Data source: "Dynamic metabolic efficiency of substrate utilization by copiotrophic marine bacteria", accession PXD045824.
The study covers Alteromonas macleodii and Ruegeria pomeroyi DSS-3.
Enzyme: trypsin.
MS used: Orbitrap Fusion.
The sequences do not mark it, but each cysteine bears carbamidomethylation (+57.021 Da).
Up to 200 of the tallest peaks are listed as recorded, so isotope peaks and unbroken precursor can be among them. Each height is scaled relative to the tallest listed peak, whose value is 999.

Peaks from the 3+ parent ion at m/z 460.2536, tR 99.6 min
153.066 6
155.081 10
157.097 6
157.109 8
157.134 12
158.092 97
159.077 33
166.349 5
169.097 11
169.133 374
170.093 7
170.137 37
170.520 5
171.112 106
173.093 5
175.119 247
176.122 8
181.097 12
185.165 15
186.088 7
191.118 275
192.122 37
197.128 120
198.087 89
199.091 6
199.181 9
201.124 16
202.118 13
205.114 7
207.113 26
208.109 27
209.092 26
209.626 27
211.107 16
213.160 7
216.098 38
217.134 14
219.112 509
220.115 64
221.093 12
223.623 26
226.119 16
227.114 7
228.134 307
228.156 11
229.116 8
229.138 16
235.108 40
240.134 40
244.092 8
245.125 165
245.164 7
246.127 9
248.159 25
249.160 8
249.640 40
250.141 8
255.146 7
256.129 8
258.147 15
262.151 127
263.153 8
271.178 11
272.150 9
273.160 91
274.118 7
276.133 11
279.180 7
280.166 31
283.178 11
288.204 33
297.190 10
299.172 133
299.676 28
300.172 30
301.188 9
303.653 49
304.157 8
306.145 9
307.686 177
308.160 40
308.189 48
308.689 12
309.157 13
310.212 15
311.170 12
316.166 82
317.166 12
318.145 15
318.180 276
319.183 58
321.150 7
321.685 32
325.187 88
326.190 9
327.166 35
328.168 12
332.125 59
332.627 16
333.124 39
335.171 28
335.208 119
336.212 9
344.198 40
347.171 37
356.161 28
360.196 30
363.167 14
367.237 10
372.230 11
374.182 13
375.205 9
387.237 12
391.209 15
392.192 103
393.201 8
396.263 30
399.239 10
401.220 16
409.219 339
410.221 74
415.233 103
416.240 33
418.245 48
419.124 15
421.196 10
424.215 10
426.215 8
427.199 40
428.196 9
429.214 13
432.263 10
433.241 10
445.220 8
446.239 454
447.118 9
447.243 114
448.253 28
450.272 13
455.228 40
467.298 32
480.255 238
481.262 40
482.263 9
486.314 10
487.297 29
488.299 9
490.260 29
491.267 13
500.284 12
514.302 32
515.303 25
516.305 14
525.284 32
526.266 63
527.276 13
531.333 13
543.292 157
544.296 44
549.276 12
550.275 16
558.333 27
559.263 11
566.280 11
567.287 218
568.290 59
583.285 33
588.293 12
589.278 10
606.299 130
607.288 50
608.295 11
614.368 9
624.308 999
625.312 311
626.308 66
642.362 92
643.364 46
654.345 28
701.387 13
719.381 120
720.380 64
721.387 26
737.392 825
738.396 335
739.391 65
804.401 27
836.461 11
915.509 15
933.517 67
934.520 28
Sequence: FAVQPVLGSAFSR
Confidence: 99%
Next best: -
Modifications: none
Molecular formula: C64H99N17O17
Monoisotopic mass: 1377.7405 Da
Precursor mass error: -1.1 ppm
Bond coverage: 11 of 12
Protein match: Na(+)-translocating NADH-quinone reductase subunit A (nqrA, Q5LLJ1)
Position in protein: 347-359
Species: Ruegeria pomeroyi
Residues the ladder does not order: F1-A2
Assigned peaks: 157.109 is y(1)-H2O, 158.092 is y(1)-NH3, 159.077 is int SA, 169.133 is int PV-CO, 170.137 is int PV-CO isotope, 171.112 is int AV, 175.119 is y(1), 176.122 is y(1) isotope, 185.165 is int VL-CO, 191.118 is a(2), 192.122 is a(2) isotope, 197.128 is int PV, 198.087 is int GSA-H2O, 199.091 is int GSA-H2O isotope, 205.114 is y(3)(2+), 207.113 is int FS-CO, 213.160 is int VL, 216.098 is int GSA, 219.112 is b(2), 220.115 is b(2) isotope, 226.119 is int QP, 228.134 is int VQ, 229.138 is int VQ isotope, 235.108 is int FS, 240.134 is int LGS-H2O, 245.125 is y(2)-NH3, 246.127 is y(2)-NH3 isotope, 258.147 is int LGS, 262.151 is y(2), 263.153 is y(2) isotope, 299.172 is int AVQ, 300.172 is int AVQ isotope, 303.653 is y(6)-H2O(2+), 304.157 is y(6)-H2O(2+) isotope, 306.145 is int SAF, 310.212 is int PVL, 318.180 is b(3), 319.183 is b(3) isotope, 325.187 is int VQP, 326.190 is int VQP isotope, 360.196 is y(7)-H2O(2+), 363.167 is int GSAF, 391.209 is y(3)-H2O, 392.192 is y(3)-NH3, 409.219 is y(3), 410.221 is y(3) isotope, 418.245 is a(4), 429.214 is b(4)-NH3, 446.239 is b(4), 447.243 is b(4) isotope, 480.255 is y(4), 481.262 is y(4) isotope, 482.263 is y(4) 2nd isotope, 525.284 is b(5)-H2O, 526.266 is b(5)-NH3, 543.292 is b(5), 544.296 is b(5) isotope, 549.276 is y(5)-H2O, 567.287 is y(5), 568.290 is y(5) isotope, 606.299 is y(6)-H2O, 607.288 is y(6)-NH3, 608.295 is y(6)-NH3 isotope, 614.368 is a(6), 624.308 is y(6), 625.312 is y(6) isotope, 642.362 is b(6), 643.364 is b(6) isotope, 719.381 is y(7)-H2O, 720.380 is y(7)-H2O isotope, 721.387 is y(7)-H2O 2nd isotope, 737.392 is y(7), 738.396 is y(7) isotope, 836.461 is y(8), 915.509 is y(9)-H2O, 933.517 is y(9), 934.520 is y(9) isotope